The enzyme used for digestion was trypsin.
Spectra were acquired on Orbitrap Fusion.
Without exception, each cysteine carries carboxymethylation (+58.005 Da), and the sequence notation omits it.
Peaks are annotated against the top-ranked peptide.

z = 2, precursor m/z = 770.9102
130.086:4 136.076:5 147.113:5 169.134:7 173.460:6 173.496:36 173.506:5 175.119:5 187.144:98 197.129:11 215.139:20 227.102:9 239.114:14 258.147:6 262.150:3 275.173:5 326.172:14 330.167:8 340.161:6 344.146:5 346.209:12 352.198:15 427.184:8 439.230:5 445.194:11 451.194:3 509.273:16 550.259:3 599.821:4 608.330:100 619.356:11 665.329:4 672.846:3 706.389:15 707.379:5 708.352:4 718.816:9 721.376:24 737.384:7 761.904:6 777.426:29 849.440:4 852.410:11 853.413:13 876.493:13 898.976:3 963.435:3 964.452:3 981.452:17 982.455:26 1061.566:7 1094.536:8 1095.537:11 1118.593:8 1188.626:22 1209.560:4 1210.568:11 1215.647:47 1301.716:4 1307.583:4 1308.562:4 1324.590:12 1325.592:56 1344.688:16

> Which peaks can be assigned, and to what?
169.13 -> a2 | 175.12 -> y1 | 197.13 -> b2 | 258.15 -> int VAS | 262.15 -> y2 | 326.17 -> b3 | 340.16 -> int PGGQ | 439.23 -> int PGGQV | 599.82 -> y12-NH3^2+ | 608.33 -> y12^2+ | 619.36 -> y5 | 665.33 -> b7 | 672.85 -> y13^2+ | 706.39 -> y6 | 721.38 -> y14^2+ | 761.90 -> parent-H2O^2+ | 777.43 -> y7 | 876.49 -> y8 | 1061.57 -> y10 | 1118.59 -> y11 | 1215.65 -> y12 | 1344.69 -> y13

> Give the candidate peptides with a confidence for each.
VPEPGGQVASPLFSR (99%)

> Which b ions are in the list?
b2, b3 and b7.

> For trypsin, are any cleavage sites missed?
It has none.

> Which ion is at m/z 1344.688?
That's y13 at m/z 1344.688, in other words the last 13 residues (EPGGQVASPLFSR), charge 1+.